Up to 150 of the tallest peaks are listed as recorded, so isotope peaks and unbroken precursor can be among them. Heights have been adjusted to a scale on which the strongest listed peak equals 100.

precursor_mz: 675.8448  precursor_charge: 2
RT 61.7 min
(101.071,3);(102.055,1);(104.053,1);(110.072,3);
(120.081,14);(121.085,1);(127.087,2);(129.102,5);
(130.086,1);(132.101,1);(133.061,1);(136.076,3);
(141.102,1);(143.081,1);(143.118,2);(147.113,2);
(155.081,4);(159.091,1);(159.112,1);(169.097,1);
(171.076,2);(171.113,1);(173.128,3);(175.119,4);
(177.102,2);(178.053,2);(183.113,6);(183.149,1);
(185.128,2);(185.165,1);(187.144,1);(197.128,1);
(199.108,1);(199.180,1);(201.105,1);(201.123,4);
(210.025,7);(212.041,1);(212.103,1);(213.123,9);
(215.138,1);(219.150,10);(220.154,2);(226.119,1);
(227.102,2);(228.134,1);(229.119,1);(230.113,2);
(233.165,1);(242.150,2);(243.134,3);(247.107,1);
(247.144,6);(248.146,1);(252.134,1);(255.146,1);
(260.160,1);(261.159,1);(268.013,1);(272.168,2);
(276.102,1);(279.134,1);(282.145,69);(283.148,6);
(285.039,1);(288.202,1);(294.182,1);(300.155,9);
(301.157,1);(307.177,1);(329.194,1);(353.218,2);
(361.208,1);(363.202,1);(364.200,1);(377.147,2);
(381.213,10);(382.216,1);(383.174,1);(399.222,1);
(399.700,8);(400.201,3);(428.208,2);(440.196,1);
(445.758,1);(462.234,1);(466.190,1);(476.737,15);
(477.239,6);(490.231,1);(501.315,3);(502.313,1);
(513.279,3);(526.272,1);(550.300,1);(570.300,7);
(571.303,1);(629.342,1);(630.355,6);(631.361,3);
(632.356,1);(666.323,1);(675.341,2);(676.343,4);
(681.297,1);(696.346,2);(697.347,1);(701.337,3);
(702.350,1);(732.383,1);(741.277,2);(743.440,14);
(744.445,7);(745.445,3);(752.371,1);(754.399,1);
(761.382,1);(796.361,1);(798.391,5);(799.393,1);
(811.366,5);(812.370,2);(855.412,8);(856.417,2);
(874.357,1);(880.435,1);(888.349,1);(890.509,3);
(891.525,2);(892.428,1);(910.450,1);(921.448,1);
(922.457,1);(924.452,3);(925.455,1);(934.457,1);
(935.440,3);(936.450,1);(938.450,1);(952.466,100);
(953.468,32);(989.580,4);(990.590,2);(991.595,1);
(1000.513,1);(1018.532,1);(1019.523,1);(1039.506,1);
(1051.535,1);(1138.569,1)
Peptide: [+42.0106]-GISVPGPMGPSGPR (prob. 99%)
Modifications: acetylation on the N-terminus | Elemental formula: C58H95N17O18S | Precursor mass error: -0.8 ppm | Share of listed intensity explained: 63% | Taxon: Homo sapiens | Precursor neutral mass: 1349.675 Da
Fragment assignments: 175.119 y1, 272.168 y2, 329.194 y3, 513.279 y5, 570.300 y6, 701.337 y7, 798.391 y8, 399.700 y8++, 855.412 y9, 428.208 y9++, 952.466 y10, 476.737 y10++, 1051.535 y11, 526.272 y11++, 1138.569 y12, 213.123 b2, 300.155 b3, 399.222 b4, 255.146 y2-NH3, 934.457 y10-H2O, 935.440 y10-NH3, 282.145 b3-H2O, 381.213 b4-H2O, 185.128 a2, 127.087 int(PG-CO), 155.081 int(PG), 173.128 int(IS-CO), 183.113 int(IS-H2O), 197.128 int(VP), 201.123 int(IS), 252.134 int(PGP), 383.174 int(PGPM), 440.196 int(PGPMG), 104.053 M immonium, 283.148 b3-H2O isotope, 301.157 b3 isotope, 382.216 b4-H2O isotope, 400.201 y8++ isotope, 477.239 y10++ isotope, 571.303 y6 isotope, 799.393 y8 isotope, 856.417 y9 isotope, 936.450 y10-NH3 isotope, 953.468 y10 isotope

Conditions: Sample origin: Homo sapiens. Experimental condition: material: lung tissue; clinical group: lung adenocarcinoma tumor; method: nanoLC-MS/MS, Q Exactive Plus, data-dependent, label-free. MS/MS fragmentation: HCD.